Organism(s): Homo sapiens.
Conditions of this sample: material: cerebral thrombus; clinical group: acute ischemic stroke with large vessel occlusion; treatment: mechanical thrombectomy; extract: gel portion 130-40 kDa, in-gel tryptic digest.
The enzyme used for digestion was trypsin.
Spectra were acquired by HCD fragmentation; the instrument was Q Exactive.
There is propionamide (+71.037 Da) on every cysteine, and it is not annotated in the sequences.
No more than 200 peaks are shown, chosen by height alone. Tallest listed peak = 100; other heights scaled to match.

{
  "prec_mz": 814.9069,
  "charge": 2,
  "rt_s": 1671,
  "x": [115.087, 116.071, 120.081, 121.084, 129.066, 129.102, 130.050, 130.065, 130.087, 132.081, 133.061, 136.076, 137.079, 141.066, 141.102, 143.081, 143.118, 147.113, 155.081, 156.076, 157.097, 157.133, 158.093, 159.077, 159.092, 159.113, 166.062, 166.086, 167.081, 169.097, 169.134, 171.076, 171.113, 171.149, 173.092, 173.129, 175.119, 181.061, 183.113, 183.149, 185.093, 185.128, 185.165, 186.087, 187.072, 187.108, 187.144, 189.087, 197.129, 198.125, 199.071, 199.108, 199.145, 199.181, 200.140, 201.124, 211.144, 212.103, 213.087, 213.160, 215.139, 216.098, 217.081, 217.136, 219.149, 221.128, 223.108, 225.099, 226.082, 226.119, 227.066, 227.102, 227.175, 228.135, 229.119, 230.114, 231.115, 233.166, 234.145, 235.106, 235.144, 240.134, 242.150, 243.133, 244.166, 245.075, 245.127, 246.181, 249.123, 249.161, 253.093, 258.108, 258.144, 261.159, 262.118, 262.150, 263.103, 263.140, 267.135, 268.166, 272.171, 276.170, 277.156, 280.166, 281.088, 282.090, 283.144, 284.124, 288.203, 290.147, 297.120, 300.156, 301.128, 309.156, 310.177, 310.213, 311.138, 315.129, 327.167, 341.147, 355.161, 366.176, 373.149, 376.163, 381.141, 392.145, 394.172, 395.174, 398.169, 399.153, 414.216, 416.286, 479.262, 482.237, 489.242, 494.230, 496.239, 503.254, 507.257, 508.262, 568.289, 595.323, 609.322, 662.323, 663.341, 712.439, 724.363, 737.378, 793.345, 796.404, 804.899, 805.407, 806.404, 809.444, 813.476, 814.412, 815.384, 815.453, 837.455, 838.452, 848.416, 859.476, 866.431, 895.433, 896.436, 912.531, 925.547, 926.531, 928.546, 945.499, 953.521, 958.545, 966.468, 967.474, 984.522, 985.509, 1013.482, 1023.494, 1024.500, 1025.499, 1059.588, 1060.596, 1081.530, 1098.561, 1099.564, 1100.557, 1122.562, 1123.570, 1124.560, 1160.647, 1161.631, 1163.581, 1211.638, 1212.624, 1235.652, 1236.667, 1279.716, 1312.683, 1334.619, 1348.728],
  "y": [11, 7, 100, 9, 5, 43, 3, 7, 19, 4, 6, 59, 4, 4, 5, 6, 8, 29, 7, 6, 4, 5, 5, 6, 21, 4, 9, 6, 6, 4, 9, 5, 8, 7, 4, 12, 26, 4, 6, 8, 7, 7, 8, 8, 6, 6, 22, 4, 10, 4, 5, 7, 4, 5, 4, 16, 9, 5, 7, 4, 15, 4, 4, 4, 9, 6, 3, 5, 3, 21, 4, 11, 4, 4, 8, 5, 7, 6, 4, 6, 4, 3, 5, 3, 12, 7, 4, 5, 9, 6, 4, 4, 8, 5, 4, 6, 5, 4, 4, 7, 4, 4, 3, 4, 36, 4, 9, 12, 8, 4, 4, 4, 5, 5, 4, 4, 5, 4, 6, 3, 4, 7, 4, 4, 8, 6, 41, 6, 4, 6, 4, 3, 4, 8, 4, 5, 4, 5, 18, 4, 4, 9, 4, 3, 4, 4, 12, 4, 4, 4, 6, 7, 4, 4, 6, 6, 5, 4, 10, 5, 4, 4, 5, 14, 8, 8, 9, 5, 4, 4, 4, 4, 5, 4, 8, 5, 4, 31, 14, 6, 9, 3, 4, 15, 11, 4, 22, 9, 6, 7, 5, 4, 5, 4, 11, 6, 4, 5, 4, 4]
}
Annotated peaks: 175.119 [y1+ +R]; 262.150 [y2+ +S]; 895.433 [y7+]; 966.468 [y8+ +A]; 1023.494 [y9+ +G]; 1122.562 [y10+ +V]; 1235.652 [y11+ +L]; 1348.728 [y12+ +L]; 166.062 [b1+ +(fo)-H]; 281.088 [b2+ +D]; 394.172 [b3+ +L]; 507.257 [b4+ +L]; 663.341 [b6+ +VG]; 158.093 [y1-NH3+]; 245.127 [y2-NH3+]; 609.322 [y11-H2O++]; 376.163 [b3-H2O+]; 489.242 [b4-H2O+]; 253.093 [a2+]; 366.176 [a3+]; 479.262 [a4+]; 226.119 [int. GAP]; 228.135 [int. VGA]; 136.076 [immonium Y]; 137.079 [immonium Y isotope]; 282.090 [b2+ isotope]; 395.174 [b3+ isotope]; 508.262 [b4+ isotope]; 896.436 [y7+ isotope]; 967.474 [y8+ isotope]; 1024.500 [y9+ isotope]; 1025.499 [y9+ 2nd isotope]; 1123.570 [y10+ isotope]
ID: (fo)-HDLLVGAPLYMESR
How sure: probable
Modified residues: formylation on the N-terminus; Elemental formula: C72H113N19O22S; Share of listed intensity explained: 26%; Backbone bonds with an ion: 9 of 13; Species: Homo sapiens; Observed mass: 1627.799 Da; Order not shown by the fragments: P8-E12